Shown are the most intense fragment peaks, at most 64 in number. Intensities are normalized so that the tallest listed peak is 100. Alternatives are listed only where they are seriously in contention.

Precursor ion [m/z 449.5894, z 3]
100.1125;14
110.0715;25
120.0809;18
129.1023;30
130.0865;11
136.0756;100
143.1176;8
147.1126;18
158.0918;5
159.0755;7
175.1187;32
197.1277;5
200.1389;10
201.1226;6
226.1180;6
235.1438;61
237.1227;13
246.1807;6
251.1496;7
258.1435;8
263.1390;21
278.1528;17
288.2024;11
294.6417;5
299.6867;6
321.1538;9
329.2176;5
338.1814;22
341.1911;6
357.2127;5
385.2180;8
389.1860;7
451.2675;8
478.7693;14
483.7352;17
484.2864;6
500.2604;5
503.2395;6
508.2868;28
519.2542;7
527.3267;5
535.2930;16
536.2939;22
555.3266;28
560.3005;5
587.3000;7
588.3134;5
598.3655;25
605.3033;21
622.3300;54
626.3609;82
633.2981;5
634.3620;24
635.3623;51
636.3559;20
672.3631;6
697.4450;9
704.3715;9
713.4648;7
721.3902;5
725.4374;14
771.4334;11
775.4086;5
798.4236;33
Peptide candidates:
1. LRDVAAVNGLYR (confident, 99%)
Formula: C59H99N19O17
Precursor mass error: -0.2 ppm
Bonds covered: 9 of 11
Source protein: ER membrane protein complex subunit 10 (Emc10, Q3TAS6)
Position in protein: 98-109
Precursor neutral mass: 1345.746 Da
Residues the ladder does not order: L1-D3
Fragment matches:
100.1125;14 unknown
110.0715;25 unknown
120.0809;18 unknown
129.1023;30 unknown
130.0865;11 unknown
136.0756;100 immonium Y
143.1176;8 unknown
147.1126;18 unknown
158.0918;5 y1-17
159.0755;7 unknown
175.1187;32 y1
197.1277;5 unknown
200.1389;10 unknown
201.1226;6 unknown
226.1180;6 unknown
235.1438;61 unknown
237.1227;13 unknown
246.1807;6 unknown
251.1496;7 unknown
258.1435;8 unknown
263.1390;21 unknown
278.1528;17 unknown
288.2024;11 unknown
294.6417;5 unknown
299.6867;6 unknown
321.1538;9 y2-17
329.2176;5 unknown
338.1814;22 y2
341.1911;6 unknown
357.2127;5 unknown
385.2180;8 b3
389.1860;7 unknown
451.2675;8 y3
478.7693;14 unknown
483.7352;17 unknown
484.2864;6 b4
500.2604;5 unknown
503.2395;6 unknown
508.2868;28 y4
519.2542;7 unknown
527.3267;5 a5
535.2930;16 unknown
536.2939;22 unknown
555.3266;28 b5
560.3005;5 unknown
587.3000;7 unknown
588.3134;5 unknown
598.3655;25 a6
605.3033;21 y5-17
622.3300;54 y5
626.3609;82 b6
633.2981;5 unknown
634.3620;24 unknown
635.3623;51 unknown
636.3559;20 unknown
672.3631;6 unknown
697.4450;9 unknown
704.3715;9 y6-17
713.4648;7 unknown
721.3902;5 unknown
725.4374;14 unknown
771.4334;11 unknown
775.4086;5 y7-17
798.4236;33 unknown

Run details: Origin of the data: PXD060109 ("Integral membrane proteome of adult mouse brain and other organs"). The specimen is from Mus musculus. Experimental condition: genotype: wild type; material: forebrain; extract: integral membrane fraction (carbonate-extracted); time: adult. Proteins were cut into peptides with trypsin.